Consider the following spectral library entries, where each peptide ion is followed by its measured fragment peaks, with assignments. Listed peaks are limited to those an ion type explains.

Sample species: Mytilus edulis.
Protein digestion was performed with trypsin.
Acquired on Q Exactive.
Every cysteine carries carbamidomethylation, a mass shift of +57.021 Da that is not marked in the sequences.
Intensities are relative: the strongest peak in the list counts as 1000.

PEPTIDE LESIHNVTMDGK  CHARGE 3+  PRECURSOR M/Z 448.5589
102.055 [269] Imm-E
104.053 [131] Imm-M
110.071 [1000] Imm-H
129.102 [964] y1-H2O
130.086 [406] y1-NH3
147.112 [638] y1
186.123 [174] y2-H2O
187.107 [80] y2-NH3
204.133 [748] y2
215.138 [528] a2
243.133 [166] b2
319.160 [217] y3
320.169 [129] int(SIH-H2O)
338.180 [115] int(SIH)
450.201 [85] y4
451.212 [298] y8++
551.250 [209] y5
650.312 [125] y6
764.359 [307] y7
901.417 [160] y8
Confidence: near certain, 99%